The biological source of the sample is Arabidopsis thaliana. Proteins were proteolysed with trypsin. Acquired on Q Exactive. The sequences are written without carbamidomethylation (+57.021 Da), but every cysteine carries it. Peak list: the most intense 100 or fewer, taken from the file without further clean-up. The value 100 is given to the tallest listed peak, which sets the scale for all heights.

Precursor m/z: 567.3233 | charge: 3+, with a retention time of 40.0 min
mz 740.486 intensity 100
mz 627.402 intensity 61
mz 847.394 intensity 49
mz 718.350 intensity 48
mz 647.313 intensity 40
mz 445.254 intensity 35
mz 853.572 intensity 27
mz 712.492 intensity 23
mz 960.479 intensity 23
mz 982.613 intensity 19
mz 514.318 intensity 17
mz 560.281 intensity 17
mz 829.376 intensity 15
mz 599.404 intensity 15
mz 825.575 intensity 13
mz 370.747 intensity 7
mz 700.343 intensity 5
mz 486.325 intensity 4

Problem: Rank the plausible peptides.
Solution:
  RIPFLLLEASDGVGGR [near certain, 99%]

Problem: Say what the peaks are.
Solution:
mz,ion
370.747,b6++
445.254,y5+
486.325,a4+
514.318,b4+
560.281,y6+
599.404,a5+
627.402,b5+
647.313,y7+
700.343,y8-H2O+
712.492,a6+
718.350,y8+
740.486,b6+
825.575,a7+
829.376,y9-H2O+
847.394,y9+
853.572,b7+
960.479,y10+
982.613,b8+

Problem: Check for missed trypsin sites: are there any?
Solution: The peptide has 1, after R1.